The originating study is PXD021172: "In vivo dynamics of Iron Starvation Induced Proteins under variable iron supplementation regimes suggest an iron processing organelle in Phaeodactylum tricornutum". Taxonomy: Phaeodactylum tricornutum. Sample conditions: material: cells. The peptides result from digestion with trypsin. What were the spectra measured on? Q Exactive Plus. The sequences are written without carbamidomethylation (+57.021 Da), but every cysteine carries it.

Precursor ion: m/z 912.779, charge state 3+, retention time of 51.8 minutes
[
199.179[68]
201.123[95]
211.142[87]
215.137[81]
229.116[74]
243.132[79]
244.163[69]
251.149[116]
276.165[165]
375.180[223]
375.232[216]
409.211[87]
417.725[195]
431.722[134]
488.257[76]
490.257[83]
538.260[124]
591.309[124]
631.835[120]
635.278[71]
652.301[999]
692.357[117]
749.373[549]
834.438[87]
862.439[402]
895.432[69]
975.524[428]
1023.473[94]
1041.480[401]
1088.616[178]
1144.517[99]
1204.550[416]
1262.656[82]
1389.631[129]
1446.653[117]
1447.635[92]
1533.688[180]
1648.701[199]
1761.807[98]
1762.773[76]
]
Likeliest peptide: HLDTANPILIDSGGQYEYGTTDVTR
Certainty: fair, 75%
Other candidates: something else, speculative, 25%
Neutral mass: 2735.315 Da
Annotated peaks: 201.123 int. VT | 211.142 int. PI | 229.116 int. LD | 251.149 b2 | 276.165 y2 | 375.180 b7++ | 375.232 y3 | 431.722 b8++ | 488.257 b9++ | 490.257 y4 | 538.260 b5 | 591.309 y5 | 635.278 b6-NH3 | 652.301 b6 | 692.357 y6 | 749.373 y7 | 834.438 a8 | 862.439 b8 | 975.524 b9 | 1023.473 y9-H2O | 1041.480 y9 | 1088.616 b10 | 1204.550 y10 | 1389.631 y12 | 1446.653 y13 | 1533.688 y14 | 1648.701 y15 | 1761.807 y16